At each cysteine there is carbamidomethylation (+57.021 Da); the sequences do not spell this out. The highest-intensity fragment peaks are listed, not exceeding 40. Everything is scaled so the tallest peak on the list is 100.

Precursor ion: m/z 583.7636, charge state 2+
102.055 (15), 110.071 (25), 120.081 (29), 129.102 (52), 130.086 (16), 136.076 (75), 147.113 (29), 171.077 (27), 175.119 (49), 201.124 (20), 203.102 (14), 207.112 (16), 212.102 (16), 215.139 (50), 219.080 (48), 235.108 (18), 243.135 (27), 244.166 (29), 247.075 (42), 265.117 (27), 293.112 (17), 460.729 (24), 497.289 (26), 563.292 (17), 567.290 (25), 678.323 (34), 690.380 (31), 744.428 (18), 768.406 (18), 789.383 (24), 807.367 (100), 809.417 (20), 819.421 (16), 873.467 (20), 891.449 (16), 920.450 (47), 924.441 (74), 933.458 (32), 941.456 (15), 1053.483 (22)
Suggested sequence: DMIEDEMRK (very strong, 99%)
Elemental formula: C46H79N13O18S2; Calculated monoisotopic mass: 1165.5107 Da; Mass error: +1.6 ppm; Explained intensity: 35%; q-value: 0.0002; Measured neutral mass: 1165.513 Da; Residues the ladder does not order: D1-M2, E6-R8
Identified fragments: 102.055 (immonium E), 129.102 (y1-H2O), 130.086 (y1-NH3), 147.113 (y1), 219.080 (a2), 247.075 (b2), 460.729 (y7²⁺), 563.292 (y4), 678.323 (y5), 807.367 (y6), 920.450 (y7)

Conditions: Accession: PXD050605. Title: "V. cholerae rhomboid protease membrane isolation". Source species: Vibrio cholerae O1 biovar El Tor str. N16961. Conditions of this sample: strain: N16961; material: membrane fraction; fraction: gel band 10. Digestion protease: trypsin. Instrument = Orbitrap Fusion Lumos.